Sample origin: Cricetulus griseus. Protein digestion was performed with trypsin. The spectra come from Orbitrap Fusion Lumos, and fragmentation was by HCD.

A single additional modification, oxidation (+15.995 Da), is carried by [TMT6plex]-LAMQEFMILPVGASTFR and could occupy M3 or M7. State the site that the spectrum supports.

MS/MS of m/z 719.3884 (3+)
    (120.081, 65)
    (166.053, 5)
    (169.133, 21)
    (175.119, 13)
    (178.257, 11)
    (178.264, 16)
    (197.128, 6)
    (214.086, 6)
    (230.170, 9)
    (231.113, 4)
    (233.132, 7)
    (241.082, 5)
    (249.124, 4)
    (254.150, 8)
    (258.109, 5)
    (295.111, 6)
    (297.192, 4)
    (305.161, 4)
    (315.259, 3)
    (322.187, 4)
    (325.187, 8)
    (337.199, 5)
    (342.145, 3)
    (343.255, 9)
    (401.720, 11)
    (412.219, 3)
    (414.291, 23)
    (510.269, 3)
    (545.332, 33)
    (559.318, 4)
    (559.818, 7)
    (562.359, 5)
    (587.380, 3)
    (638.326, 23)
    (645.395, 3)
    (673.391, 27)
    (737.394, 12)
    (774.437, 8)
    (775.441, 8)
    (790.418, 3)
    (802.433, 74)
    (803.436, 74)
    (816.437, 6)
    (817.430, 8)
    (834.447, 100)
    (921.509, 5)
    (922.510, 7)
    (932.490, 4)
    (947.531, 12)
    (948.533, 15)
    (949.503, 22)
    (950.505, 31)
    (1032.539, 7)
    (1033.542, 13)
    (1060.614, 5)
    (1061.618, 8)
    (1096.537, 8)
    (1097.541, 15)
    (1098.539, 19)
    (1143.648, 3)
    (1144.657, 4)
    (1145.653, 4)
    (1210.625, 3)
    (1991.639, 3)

The evidence from b3 at 545.332, b4 at 673.391 and b5 at 802.433 fits M7 and not M3. Modification site M7, peptide [TMT6plex]-LAMQEFM[Oxidation]ILPVGASTFR.

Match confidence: very strong, 99%
Peak assignments: 175.12 = y1 | 322.19 = y2 | 510.27 = y4 | 638.33 = y6 | 737.39 = y7 | 834.45 = y8 | 947.53 = y9 | 1060.61 = y10 | 343.26 = b1 | 414.29 = b2 | 545.33 = b3 | 673.39 = b4 | 802.43 = b5 | 949.50 = b6 | 1096.54 = b7 | 305.16 = y2-NH3 | 816.44 = y8-H2O | 1143.65 = y11-CH4SO | 1032.54 = b7-CH4SO | 315.26 = a1 | 645.40 = a4 | 774.44 = a5 | 921.51 = a6 | 169.13 = PV-CO internal | 197.13 = PV internal | 231.11 = TF-H2O internal | 249.12 = TF internal | 254.15 = PVG internal | 258.11 = QE internal | 295.11 = FM[Oxidation] internal | 325.19 = PVGA internal | 412.22 = PVGAS internal | 120.08 = immonium F | 230.17 = tag ion | 803.44 = b5 M+1 | 1144.66 = y11-CH4SO M+1 | 1145.65 = y11-CH4SO M+2